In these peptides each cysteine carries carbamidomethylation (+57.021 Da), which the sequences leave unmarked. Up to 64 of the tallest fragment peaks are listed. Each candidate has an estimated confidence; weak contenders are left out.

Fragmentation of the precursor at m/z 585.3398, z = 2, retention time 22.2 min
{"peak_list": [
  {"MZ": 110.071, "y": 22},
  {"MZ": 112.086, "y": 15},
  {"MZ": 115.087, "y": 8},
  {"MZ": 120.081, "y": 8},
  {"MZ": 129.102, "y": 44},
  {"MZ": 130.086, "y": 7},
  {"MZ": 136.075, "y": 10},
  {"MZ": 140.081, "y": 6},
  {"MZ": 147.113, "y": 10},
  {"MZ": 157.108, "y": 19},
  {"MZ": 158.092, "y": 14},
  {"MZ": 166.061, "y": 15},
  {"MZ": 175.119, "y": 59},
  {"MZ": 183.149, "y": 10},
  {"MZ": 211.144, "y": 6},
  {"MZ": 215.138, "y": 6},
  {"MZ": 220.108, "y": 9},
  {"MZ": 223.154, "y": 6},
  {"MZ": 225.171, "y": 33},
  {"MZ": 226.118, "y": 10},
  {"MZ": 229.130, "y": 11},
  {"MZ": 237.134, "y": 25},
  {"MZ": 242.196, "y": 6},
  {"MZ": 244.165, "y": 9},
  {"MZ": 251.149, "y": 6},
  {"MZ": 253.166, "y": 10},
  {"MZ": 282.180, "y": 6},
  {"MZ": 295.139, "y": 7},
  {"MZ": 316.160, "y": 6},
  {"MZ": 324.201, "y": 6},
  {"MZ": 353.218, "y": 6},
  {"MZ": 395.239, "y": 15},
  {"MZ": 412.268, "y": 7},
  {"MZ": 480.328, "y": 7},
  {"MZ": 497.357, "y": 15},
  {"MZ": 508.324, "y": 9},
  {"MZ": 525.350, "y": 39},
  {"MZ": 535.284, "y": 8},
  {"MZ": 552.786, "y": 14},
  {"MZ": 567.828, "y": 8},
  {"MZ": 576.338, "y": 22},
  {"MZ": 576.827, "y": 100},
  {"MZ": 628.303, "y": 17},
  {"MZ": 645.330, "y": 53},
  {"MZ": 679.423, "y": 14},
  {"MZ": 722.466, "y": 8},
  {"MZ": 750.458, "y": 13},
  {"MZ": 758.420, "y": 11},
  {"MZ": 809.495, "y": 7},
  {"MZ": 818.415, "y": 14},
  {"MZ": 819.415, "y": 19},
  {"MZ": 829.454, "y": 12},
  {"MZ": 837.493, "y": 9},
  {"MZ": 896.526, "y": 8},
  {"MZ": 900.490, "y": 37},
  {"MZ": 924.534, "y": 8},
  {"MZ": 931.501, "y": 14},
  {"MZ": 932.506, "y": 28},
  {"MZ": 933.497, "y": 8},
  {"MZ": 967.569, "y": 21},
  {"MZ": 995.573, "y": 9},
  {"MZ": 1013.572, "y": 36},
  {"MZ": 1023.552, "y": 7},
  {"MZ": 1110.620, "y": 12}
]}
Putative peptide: RIAALPGASSAR - very strong, 99%
Elemental formula: C49H88N18O15
Stretches of unproven order: P6-G7
Explained peaks:
576.827,precursor-NH3++
175.119,y1
645.330,y7
525.350,b5
900.490,y10
1013.572,y11
576.338,precursor-H2O++
967.569,a11
157.108,y1-H2O
628.303,y7-NH3
395.239,b4-NH3
497.357,a5
112.086,immonium R-NH3
679.423,b7
158.092,y1-NH3
750.458,b8
829.454,y9
229.130,y2-NH3
758.420,y8
183.149,int(LP-CO)
253.166,b2-NH3
226.118,int(PGA)
508.324,b5-NH3
995.573,b11
837.493,b9
896.526,a10
722.466,a8
924.534,b10
412.268,b4
809.495,a9
353.218,int(AALP)
282.180,int(ALP)
316.160,y3-NH3
242.196,a2
211.144,int(LP)
324.201,b3-NH3

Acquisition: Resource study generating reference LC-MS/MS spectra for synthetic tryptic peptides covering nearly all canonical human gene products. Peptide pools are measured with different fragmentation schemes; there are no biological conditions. Sample details: run type: standard. Dissociation method: HCD. Source: synthetic peptides.